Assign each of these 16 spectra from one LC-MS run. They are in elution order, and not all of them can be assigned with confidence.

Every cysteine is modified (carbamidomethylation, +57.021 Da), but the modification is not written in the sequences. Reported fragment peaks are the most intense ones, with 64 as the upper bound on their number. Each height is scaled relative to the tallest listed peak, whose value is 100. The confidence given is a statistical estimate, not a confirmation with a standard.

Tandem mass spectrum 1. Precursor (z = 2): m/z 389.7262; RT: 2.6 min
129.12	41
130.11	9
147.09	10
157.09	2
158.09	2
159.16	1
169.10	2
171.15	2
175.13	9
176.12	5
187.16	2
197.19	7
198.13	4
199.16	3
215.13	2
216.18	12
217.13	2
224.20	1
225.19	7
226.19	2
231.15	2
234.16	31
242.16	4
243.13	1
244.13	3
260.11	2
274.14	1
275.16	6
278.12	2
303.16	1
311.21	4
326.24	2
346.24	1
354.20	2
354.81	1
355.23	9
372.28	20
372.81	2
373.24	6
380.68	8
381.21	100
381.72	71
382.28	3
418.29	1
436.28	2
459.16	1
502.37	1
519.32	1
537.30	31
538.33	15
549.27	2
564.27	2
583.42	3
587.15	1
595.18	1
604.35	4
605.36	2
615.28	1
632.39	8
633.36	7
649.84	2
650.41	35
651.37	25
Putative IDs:
  KITSAMK, probable, 85%
Precursor error: -5.1 ppm
Intensity explained: 42%
Bond coverage: 4 of 6
Taxon: Prymnesium parvum
Neutral mass: 777.438 Da
Peak labels:
381.21 → p-18^2
129.12 → y1-18
650.41 → y6
537.30 → y5
147.09 → y1
225.19 → b2-17
242.16 → b2
604.35 → a6
278.12 → y2

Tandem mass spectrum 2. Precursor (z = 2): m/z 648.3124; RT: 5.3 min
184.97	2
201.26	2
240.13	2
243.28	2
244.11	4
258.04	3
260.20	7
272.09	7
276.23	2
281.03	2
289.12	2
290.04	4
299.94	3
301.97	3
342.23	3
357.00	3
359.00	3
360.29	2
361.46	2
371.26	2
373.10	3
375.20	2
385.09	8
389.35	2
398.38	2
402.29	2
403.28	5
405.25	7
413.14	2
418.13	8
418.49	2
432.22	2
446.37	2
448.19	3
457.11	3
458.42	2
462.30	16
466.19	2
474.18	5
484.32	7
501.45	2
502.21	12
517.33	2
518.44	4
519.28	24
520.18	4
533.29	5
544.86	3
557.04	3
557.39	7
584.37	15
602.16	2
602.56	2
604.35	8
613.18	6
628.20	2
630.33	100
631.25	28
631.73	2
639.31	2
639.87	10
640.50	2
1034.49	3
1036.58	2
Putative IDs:
  DGSERYQAELK, unlikely, 25%
  SPGSHDTAPAIDK, unlikely, 15%
Neutral mass: 1294.610 Da
Peak labels, assuming the first: no ion series assigned

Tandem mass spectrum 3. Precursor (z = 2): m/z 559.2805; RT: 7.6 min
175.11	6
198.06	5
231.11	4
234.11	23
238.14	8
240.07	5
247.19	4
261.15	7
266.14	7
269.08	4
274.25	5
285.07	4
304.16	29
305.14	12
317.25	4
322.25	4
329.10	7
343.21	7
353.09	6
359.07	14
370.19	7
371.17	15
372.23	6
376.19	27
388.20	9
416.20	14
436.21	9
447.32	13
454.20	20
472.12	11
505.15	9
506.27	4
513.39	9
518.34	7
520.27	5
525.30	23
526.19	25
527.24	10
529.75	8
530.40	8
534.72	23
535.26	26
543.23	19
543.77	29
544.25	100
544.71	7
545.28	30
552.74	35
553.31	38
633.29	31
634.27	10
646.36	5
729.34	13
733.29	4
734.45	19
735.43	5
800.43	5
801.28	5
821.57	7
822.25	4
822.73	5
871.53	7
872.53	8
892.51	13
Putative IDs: no peptide assigned
Neutral mass: 1116.546 Da

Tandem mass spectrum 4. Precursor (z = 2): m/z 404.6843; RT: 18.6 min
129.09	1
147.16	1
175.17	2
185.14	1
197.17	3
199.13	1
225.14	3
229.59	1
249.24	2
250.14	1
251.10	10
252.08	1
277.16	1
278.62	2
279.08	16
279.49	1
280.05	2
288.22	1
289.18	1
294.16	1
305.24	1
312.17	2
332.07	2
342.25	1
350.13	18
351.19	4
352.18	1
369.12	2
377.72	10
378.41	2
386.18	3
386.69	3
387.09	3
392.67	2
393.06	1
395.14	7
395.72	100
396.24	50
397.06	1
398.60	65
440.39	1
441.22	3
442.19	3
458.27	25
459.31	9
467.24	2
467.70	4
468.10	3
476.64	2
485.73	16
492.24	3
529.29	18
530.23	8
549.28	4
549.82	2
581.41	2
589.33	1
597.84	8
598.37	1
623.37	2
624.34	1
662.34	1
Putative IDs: not identified
Neutral mass: 807.354 Da

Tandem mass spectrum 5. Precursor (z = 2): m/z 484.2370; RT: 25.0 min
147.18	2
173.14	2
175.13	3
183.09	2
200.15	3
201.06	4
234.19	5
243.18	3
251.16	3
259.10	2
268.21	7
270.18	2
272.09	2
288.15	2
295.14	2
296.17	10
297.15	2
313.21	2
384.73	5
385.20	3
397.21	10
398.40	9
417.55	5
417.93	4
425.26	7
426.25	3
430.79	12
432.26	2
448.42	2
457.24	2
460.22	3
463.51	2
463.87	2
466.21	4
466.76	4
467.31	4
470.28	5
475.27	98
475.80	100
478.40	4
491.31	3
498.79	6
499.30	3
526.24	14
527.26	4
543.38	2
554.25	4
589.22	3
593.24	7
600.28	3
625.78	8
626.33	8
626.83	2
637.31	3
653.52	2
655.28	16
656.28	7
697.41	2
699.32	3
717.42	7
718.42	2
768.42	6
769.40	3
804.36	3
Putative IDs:
  QAIEEYSK, probable, 95%
Precursor error: -6.6 ppm
Intensity explained: 44%
Bond coverage: 5 of 7
Taxon: Prymnesium parvum
Neutral mass: 966.459 Da
Peak labels:
475.27 → p-18^2
655.28 → y5
526.24 → y4
397.21 → y3
296.17 → b3-17
425.26 → b4-17
656.28 → y5 M+1
768.42 → y6
234.19 → y2
384.73 → y6^2
527.26 → y4 M+1
554.25 → b5-17
200.15 → b2
637.31 → y5-18
769.40 → y6 M+1
804.36 → b7-17
426.25 → b4-17 M+1
313.21 → b3
295.14 → b3-18
183.09 → b2-17

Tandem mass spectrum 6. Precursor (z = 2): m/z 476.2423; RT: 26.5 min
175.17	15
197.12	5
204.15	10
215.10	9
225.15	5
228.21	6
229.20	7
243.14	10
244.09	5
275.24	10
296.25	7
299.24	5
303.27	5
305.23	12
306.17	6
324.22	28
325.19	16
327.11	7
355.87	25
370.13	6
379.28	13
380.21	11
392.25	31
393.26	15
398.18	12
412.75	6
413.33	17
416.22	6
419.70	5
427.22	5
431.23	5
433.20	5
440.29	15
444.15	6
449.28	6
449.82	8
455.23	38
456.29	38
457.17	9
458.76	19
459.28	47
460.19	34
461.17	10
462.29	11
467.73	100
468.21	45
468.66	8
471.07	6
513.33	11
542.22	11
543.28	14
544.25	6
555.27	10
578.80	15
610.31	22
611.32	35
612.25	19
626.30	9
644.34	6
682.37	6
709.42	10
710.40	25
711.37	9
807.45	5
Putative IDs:
  EIVMSSTGK, likely, 80%
Neutral mass: 950.470 Da
Peak labels:
467.73 → p-18^2
468.21 → p-17^2
455.23 → b4-18
392.25 → y4
324.22 → b3-18
610.31 → y6
305.23 → y3
542.22 → b5-18
462.29 → y5-17
709.42 → y7
243.14 → b2
204.15 → y2
215.10 → a2
225.15 → b2-18

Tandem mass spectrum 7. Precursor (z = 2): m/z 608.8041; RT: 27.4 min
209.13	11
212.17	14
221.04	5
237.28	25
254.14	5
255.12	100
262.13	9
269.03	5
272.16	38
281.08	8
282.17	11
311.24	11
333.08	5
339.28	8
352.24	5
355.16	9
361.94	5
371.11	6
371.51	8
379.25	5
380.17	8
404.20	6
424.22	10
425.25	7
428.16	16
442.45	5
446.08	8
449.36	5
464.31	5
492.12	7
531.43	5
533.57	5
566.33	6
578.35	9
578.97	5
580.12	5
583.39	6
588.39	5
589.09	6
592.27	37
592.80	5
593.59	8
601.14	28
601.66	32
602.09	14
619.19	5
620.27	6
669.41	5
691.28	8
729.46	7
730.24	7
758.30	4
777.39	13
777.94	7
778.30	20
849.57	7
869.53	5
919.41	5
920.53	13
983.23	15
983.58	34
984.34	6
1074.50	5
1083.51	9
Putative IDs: unidentified
Neutral mass: 1215.594 Da

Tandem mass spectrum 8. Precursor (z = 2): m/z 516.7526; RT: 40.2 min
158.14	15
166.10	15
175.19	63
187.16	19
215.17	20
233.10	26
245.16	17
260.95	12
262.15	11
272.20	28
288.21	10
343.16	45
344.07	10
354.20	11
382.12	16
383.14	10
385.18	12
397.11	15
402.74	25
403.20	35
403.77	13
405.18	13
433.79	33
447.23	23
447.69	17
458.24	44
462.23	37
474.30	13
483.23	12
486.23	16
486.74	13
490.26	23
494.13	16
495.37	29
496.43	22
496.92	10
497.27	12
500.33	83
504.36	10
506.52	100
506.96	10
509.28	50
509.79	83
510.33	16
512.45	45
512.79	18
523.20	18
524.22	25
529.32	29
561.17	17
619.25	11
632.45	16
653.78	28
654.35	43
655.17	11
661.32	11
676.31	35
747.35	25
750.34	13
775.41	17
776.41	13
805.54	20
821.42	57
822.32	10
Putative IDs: unknown
Neutral mass: 1031.491 Da

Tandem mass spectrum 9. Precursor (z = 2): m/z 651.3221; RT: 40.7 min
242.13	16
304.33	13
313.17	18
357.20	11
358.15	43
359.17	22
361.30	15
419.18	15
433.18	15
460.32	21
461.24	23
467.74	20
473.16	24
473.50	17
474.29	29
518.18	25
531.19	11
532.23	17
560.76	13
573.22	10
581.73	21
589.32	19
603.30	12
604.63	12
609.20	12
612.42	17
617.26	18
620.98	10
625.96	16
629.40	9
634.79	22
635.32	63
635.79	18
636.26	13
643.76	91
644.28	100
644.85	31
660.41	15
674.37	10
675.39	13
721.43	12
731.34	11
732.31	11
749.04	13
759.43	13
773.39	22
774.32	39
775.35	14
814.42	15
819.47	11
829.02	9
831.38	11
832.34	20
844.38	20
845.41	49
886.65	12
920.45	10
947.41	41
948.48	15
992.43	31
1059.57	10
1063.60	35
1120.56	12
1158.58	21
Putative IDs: unknown
Neutral mass: 1300.630 Da

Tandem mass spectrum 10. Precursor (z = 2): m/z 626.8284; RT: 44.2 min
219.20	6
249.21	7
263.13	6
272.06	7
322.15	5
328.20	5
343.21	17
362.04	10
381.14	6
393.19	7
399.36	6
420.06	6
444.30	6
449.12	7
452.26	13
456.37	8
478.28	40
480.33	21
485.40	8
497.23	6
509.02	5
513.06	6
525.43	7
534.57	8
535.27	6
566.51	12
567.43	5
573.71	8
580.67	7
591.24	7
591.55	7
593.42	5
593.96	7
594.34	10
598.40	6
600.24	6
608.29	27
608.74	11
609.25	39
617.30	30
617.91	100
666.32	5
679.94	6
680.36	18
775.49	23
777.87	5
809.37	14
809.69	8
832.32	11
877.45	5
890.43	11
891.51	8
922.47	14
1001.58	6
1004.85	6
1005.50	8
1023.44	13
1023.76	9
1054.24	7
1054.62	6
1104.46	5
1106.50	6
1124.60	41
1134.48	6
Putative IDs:
  YVRDGLARM[Oxidation]R, unlikely, 20%
  RMREAGYTIR, unlikely, 15%
Neutral mass: 1251.642 Da
Peak labels, assuming the first:
617.91 → p-18^2
478.28 → y3
775.49 → b7
591.24 → b5
263.13 → b2
322.15 → y2

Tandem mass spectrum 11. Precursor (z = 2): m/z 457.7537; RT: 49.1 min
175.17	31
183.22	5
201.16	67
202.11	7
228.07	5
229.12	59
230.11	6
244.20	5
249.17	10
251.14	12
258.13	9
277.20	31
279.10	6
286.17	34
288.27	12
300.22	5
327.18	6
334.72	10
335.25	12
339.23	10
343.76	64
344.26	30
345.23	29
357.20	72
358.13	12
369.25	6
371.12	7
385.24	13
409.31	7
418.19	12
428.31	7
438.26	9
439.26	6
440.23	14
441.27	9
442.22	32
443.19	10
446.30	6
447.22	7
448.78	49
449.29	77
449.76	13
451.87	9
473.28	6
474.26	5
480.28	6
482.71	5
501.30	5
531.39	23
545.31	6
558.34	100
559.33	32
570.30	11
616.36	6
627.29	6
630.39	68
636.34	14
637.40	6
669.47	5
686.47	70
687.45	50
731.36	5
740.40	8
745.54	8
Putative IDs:
  DLQVNGIR, probable, 90%
Precursor error: -5.8 ppm
Intensity explained: 51%
Bond coverage: 5 of 7
Taxon: Prymnesium parvum
Neutral mass: 913.493 Da
Peak labels:
558.34 → y5
357.20 → b3
686.47 → y6
201.16 → a2
343.76 → y6^2
229.12 → b2
448.78 → p-18^2
559.33 → y5 M+1
175.17 → y1
345.23 → y3
358.13 → b3 M+1
288.27 → y2
570.30 → b5
339.23 → b3-18
438.26 → b4-18
740.40 → b7
428.31 → a4
327.18 → y3-18
627.29 → b6
669.47 → y6-17

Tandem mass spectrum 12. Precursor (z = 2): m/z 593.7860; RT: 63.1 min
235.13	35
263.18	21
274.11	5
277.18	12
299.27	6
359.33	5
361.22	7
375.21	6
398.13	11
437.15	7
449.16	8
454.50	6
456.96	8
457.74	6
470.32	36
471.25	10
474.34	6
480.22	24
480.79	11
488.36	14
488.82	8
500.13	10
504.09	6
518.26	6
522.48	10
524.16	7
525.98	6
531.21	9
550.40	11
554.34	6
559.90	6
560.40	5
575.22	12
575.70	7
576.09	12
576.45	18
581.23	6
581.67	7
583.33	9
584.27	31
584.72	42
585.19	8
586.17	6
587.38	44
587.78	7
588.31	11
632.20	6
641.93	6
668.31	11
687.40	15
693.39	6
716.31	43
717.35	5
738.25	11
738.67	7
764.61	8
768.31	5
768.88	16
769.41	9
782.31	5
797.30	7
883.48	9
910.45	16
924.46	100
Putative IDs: not identified
Neutral mass: 1185.557 Da

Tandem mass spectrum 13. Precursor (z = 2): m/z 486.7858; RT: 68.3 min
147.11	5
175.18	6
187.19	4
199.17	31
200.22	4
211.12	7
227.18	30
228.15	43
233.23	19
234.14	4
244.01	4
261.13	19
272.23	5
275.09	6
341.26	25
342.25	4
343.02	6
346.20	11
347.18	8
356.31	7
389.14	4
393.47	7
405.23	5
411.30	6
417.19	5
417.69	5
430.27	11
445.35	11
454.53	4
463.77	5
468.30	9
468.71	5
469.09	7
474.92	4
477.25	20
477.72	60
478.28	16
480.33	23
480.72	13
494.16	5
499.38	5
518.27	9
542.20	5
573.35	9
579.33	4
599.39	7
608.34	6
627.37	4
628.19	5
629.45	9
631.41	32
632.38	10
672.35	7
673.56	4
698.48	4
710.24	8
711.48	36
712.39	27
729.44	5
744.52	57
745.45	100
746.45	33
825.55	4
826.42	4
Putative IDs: no reliable match
Neutral mass: 971.557 Da

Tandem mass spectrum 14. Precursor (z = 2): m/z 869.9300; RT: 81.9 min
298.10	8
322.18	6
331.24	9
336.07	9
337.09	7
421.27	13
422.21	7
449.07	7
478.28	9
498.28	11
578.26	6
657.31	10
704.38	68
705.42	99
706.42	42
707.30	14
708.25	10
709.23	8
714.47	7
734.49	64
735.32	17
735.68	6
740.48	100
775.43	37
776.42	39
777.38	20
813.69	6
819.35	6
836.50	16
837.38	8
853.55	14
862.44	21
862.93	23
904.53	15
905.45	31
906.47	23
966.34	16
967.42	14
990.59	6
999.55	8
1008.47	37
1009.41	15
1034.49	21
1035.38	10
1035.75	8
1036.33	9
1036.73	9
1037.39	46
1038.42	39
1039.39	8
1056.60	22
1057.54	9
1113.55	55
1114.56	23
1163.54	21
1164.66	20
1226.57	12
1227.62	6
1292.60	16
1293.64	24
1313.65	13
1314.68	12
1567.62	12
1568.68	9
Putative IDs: not identified
Neutral mass: 1737.845 Da

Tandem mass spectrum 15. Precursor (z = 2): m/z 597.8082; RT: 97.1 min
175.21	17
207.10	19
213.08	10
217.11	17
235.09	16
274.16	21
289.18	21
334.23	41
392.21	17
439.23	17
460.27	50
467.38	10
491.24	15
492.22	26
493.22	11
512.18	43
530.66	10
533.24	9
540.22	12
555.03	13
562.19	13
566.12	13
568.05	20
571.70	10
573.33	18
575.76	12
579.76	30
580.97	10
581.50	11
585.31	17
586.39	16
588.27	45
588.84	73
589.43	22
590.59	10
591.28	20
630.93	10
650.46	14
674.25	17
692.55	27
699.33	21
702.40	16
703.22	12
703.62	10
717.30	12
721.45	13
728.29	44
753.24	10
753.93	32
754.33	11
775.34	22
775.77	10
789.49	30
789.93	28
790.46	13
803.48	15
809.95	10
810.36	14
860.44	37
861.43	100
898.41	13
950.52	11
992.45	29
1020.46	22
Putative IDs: no reliable match
Neutral mass: 1193.602 Da

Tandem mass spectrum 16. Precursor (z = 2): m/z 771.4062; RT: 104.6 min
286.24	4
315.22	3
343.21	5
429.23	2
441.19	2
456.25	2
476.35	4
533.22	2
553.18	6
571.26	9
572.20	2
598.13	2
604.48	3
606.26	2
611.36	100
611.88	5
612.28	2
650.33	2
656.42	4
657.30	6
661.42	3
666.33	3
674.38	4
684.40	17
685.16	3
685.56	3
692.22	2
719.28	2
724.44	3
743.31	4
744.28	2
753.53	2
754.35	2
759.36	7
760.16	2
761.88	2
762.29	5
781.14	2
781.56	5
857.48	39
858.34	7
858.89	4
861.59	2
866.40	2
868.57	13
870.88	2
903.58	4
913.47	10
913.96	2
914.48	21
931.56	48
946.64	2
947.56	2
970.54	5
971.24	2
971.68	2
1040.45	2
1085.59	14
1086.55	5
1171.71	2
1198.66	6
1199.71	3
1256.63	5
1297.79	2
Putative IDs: no confident match
Neutral mass: 1540.798 Da

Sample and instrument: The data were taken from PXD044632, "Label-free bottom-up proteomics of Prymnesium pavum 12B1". Sample origin: Prymnesium parvum. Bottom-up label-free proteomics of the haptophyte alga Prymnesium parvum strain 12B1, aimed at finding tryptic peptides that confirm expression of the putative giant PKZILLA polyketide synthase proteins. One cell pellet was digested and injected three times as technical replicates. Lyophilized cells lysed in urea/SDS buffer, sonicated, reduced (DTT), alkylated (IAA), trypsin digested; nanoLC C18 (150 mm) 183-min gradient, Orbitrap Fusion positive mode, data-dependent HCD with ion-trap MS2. Sample details: strain: 12B1; material: lyophilized cell pellet; extract: tryptic peptides (urea/SDS lysate). The proteins underwent trypsin digestion. Data were collected with CID fragmentation on Orbitrap Fusion. Low-resolution MS/MS; allow 0.5 m/z on fragment masses.